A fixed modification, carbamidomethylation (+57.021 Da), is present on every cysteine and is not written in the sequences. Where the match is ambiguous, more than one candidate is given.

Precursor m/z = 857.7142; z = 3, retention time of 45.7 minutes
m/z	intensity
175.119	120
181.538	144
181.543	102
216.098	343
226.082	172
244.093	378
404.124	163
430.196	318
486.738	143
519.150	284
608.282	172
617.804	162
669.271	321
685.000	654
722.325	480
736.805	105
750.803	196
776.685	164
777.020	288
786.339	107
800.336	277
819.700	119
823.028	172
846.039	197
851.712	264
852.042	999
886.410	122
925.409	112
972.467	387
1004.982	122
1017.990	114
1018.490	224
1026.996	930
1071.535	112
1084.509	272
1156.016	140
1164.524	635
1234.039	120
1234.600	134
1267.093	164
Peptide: NECDPALALLSDYVLHNSNTMR + a calcium ion in place of two protons (+37.947 Da) (site open)
ID confidence: strong
Close rivals: none found
Taxon: Homo sapiens
Measured neutral mass: 2570.121 Da
Explained peaks: 175.119: y1, 216.098: a2, 226.082: b2-H2O, 244.093: b2, 404.124: b3, 430.196: y7^2, 486.738: y8^2, 519.150: b4, 608.282: y5, 617.804: y10^2, 722.325: y6, 776.685: y20^3, 777.020: y20^3 isotope, 819.700: y21^3, 851.712: precursor-H2O^3, 852.042: precursor-NH3^3, 886.410: y15^2, 925.409: b16^2, 972.467: y8, 1017.990: y18-H2O^2, 1018.490: y18-NH3^2, 1026.996: y18^2, 1071.535: y9, 1084.509: y19^2, 1156.016: y20-NH3^2, 1164.524: y20^2, 1234.600: y10

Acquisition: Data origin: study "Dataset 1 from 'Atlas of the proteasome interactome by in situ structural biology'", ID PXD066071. This sample is of Homo sapiens origin. Cells crosslinked with SDA and UV, streptavidin pull-down, TEV elution, digestion; peptides fractionated by size exclusion (Superdex 30) then SCX; Orbitrap Eclipse, BoxCar acquisition, optional FAIMS. Experimental condition: treatment: in situ SDA crosslinking with UV; fraction: SEC fraction 6. Peptides were generated by digestion with trypsin. Instrument for these spectra: Orbitrap Eclipse.